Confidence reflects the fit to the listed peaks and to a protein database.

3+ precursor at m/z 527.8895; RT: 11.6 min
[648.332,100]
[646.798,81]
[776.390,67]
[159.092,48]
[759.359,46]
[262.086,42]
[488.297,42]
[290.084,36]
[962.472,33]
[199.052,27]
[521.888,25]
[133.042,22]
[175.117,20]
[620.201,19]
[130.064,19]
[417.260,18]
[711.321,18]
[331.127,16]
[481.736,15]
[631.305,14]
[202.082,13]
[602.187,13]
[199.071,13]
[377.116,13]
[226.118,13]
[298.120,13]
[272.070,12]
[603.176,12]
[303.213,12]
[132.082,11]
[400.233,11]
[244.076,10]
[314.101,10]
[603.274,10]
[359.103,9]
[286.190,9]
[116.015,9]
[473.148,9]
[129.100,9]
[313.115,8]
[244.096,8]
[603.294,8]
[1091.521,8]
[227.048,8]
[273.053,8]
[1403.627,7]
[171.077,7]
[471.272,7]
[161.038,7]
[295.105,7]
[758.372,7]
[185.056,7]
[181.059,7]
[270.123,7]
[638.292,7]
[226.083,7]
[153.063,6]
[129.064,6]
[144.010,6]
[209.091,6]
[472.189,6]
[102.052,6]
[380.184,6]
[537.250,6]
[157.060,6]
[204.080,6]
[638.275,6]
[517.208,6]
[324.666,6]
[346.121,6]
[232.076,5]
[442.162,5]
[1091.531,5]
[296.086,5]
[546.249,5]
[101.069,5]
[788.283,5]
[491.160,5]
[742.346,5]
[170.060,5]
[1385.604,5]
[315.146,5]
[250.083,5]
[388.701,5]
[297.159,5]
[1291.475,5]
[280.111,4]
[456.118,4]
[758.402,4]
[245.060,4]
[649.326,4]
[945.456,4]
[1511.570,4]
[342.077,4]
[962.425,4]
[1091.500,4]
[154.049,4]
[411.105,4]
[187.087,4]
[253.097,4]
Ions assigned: y1+ +R at 175.117 | y2+ +K at 303.213 | y3+ +N at 417.260 | y4+ +A at 488.297 | y5+ +C(+57.02) at 648.332 | y5++ at 324.666 | y6+ +Q at 776.390 | y6++ at 388.701 | y7+ +W at 962.472 | y7++ at 481.736 | y8+ +E at 1091.500 | y8++ at 546.249 | y9++ +N at 603.274 | y10++ +S at 646.798 | y11++ +E at 711.321 | b2+ +C(+57.02)E at 290.084 | b3+ +S at 377.116 | b4+ +N at 491.160 | b5+ +E at 620.201 | y2-NH3+ at 286.190 | y3-NH3+ at 400.233 | y4-NH3+ at 471.272 | y5-NH3+ at 631.305 | y6-NH3+ at 759.359 | y6-NH3++ at 380.184 | y7-NH3+ at 945.456 | y8-H2O++ at 537.250 | y10-NH3++ at 638.275 | y11-H2O+ at 1403.627 | b2-H2O+ at 272.070 | b3-H2O+ at 359.103 | b4-H2O+ at 473.148 | b5-H2O+ at 602.187 | b5-NH3+ at 603.176 | b6-H2O+ at 788.283 | a1+ at 133.042 | a2+ at 262.086 | parent-H2O+++ at 521.888 | internal-SN at 202.082 | internal-C(+57.02)A-CO at 204.080 | internal-NE-H2O at 226.083 | internal-C(+57.02)A at 232.076 | internal-NE at 244.096 | internal-ESN-H2O at 313.115 | internal-WQ at 315.146 | internal-ESN at 331.127 | internal-C(+57.02)AN at 346.121 | internal-SNEW at 517.208 | W immonium at 159.092
Leading candidate: C(+57.02)ESNEWQC(+57.02)ANKR
Confidence in the match: 99%
Molecular formula: C62H96N22O23S2; Precursor error: +0.4 ppm; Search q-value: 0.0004; Observed mass: 1580.647 Da

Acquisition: Sample from Rattus rattus. Protease used: trypsin. These spectra were measured on TripleTOF 5600.